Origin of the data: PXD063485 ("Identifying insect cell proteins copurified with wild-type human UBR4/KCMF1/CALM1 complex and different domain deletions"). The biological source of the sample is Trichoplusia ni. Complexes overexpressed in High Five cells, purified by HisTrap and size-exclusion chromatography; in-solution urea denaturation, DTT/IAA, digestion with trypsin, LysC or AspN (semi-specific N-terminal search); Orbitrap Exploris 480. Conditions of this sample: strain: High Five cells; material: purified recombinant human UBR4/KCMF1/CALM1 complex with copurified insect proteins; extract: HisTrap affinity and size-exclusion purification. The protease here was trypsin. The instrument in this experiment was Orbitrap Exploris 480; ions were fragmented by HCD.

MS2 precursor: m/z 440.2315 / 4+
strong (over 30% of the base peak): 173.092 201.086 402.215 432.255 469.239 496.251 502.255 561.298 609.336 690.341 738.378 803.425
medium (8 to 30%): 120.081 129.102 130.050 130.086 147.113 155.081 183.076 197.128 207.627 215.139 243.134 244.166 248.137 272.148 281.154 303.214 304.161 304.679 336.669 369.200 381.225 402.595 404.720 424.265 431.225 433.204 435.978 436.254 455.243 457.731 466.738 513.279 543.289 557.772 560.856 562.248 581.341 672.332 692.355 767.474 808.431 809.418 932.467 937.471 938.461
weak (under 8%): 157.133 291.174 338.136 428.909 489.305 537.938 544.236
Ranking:
1. QLRDLEAELEEERK	confident
Molecular formula: C73H124N22O28 | Calculated monoisotopic mass: 1756.8955 Da | Explained intensity: 82% | Source protein: Myosin heavy chain, non-muscle isoform X1 (LOC113492215, A0A7E5VAS2) | Protein positions: 1594-1607 | Organism: Trichoplusia ni | Stretches of unproven order: Q1-D4, L5-E6
Assigned peaks:
147.113 → y1+
303.214 → y2+
432.255 → y3+
561.298 → y4+
281.154 → y4++
690.341 → y5+
803.425 → y6+
402.215 → y6++
932.467 → y7+
466.738 → y7++
502.255 → y8++
513.279 → b4+
537.938 → b13+++
129.102 → y1-H2O+
130.086 → y1-NH3+
207.627 → y3-H2O++
543.289 → y4-H2O+
272.148 → y4-H2O++
672.332 → y5-H2O+
336.669 → y5-H2O++
457.731 → y7-H2O++
557.772 → y9-H2O++
381.225 → b3-NH3+
496.251 → b4-NH3+
248.137 → b4-H2O++
609.336 → b5-NH3+
304.679 → b5-H2O++
738.378 → b6-NH3+
369.200 → b6-H2O++
808.431 → b7-H2O+
809.418 → b7-NH3+
404.720 → b7-H2O++
937.471 → b8-H2O+
938.461 → b8-NH3+
469.239 → b8-H2O++
435.978 → prec-NH3++++
173.092 → EA-CO internal
183.076 → EA-H2O internal
201.086 → EA internal
215.139 → LE-CO internal
243.134 → LE internal
544.236 → EEER internal